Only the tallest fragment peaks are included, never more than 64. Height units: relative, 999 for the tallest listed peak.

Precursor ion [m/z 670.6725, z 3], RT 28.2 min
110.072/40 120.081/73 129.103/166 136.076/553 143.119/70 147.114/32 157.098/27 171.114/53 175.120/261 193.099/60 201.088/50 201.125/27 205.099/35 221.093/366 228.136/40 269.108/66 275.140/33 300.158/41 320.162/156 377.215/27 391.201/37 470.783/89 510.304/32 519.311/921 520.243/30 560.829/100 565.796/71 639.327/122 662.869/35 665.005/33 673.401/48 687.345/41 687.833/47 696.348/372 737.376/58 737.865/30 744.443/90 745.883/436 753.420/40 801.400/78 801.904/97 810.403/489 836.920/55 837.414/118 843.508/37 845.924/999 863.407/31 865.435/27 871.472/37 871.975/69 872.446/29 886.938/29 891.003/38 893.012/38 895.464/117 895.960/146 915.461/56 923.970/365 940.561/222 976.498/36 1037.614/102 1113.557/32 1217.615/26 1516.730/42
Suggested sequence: YGVAEVNFTFEGHRIDR, 99%
Modifications: none
Elemental formula: C90H132N26O27
Bond coverage: 10 of 16
Observed mass: 2008.996 Da
Assigned peaks: [(110.072, "immonium H"), (120.081, "immonium F"), (129.103, "int(GV-CO)"), (136.076, "immonium Y"), (143.119, "int(VA-CO)"), (157.098, "int(GV)"), (171.114, "int(VA)"), (175.120, "y1"), (193.099, "a2"), (201.088, "int(AE)"), (221.093, "b2"), (228.136, "int(GVA)"), (300.158, "int(VAE)"), (320.162, "b3"), (377.215, "y6 2+"), (391.201, "b4"), (520.243, "b5"), (565.796, "y9 2+"), (639.327, "y10 2+"), (687.345, "y11-H2O 2+"), (687.833, "y11-NH3 2+"), (696.348, "y11 2+"), (737.376, "y12-NH3 2+"), (745.883, "y12 2+"), (753.420, "y6"), (801.400, "y13-H2O 2+"), (801.904, "y13-H2O 2+ isotope"), (810.403, "y13 2+"), (836.920, "y14-H2O 2+"), (837.414, "y14-NH3 2+"), (845.924, "y14 2+"), (865.435, "y7-NH3"), (886.938, "y15-NH3 2+"), (895.464, "y15 2+"), (895.960, "y15 2+ isotope"), (915.461, "y16-NH3 2+"), (923.970, "y16 2+"), (1113.557, "y9-NH3")]

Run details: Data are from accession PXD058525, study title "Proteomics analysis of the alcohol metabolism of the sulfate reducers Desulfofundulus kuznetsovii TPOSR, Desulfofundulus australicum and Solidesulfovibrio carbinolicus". Experimental condition: material: cells; genotype: wild type; treatment: electron donor: methanol; dose: 20 mM; medium: sulfate basal medium with cobalt and vitamin B12; time: mid-exponential phase. Proteins were cut into peptides with trypsin. Fragmentation: HCD; instrument: Orbitrap Exploris 480.